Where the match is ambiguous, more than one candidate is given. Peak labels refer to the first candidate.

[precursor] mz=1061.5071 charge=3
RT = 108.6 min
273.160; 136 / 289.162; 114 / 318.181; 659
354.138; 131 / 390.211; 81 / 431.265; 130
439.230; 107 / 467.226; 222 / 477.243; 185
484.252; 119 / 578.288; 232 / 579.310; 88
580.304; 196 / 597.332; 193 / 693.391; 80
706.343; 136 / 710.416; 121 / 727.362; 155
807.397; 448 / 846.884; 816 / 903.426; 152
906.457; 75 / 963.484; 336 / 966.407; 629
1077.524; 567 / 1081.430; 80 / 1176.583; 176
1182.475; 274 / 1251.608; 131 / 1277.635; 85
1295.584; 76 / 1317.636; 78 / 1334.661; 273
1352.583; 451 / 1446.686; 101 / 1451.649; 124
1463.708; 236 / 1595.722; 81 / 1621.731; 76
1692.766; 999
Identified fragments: y3 = 289.162 | y4 = 390.211 | y5 = 477.243 | y6 = 578.288 | y7 = 706.343 | y8 = 807.397 | y9 = 906.457 | y10 = 963.484 | y11 = 1077.524 | y12 = 1176.583 | y13 = 1277.635 | y14 = 1334.661 | y15 = 1463.708 | b4 = 484.252 | b5 = 597.332 | b6 = 710.416 | y14-NH3 = 1317.636 | y15-NH3 = 1446.686 | b3-NH3 = 354.138 | b4-NH3 = 467.226 | b5-NH3 = 580.304 | b6-NH3 = 693.391
Ranked matches:
1. QQNLILSYAEDETDVEGTVNGVTQTSTGGR, very high
Theoretical neutral mass: 3181.5011 Da | Error: -0.5 ppm | Intensity explained: 45% | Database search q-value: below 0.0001 | Residues the ladder does not order: Q1-L4, S7-V15, G28-R30

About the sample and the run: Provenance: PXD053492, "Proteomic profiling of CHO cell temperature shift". Sample source (organism): Cricetulus griseus. Sample details: strain: CHO-K1 (monoclonal antibody producing); material: cells; medium: SFM-II; treatment: 37 °C (no shift). The proteins were cleaved with trypsin. These are HCD spectra acquired on Orbitrap Eclipse.